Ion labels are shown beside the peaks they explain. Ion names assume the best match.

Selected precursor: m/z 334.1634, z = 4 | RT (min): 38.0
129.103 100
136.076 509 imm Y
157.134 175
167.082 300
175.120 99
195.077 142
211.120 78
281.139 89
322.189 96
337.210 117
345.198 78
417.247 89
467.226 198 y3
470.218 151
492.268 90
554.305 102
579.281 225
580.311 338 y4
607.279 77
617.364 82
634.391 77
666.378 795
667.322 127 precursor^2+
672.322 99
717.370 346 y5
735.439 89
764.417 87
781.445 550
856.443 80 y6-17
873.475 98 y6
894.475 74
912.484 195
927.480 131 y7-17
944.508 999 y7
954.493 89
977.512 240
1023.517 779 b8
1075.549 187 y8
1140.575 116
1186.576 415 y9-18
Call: EEMARHLREY - high
Formula: C56H88N18O18S
Calculated mass: 1332.6245 Da
Matched intensity: 48%
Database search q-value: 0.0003

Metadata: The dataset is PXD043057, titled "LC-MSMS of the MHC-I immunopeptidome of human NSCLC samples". The sample was taken from Homo sapiens. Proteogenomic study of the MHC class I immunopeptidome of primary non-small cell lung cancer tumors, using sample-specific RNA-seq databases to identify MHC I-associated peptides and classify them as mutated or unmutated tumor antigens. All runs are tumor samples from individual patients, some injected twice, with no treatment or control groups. Sample conditions: material: lung tumor tissue; clinical group: non-small cell lung carcinoma; extract: MHC class I immunoprecipitation (W6/32), eluted peptides. No enzymatic digestion preceded the measurement of these peptides. The experiment used orbitrap as its mass spectrometer.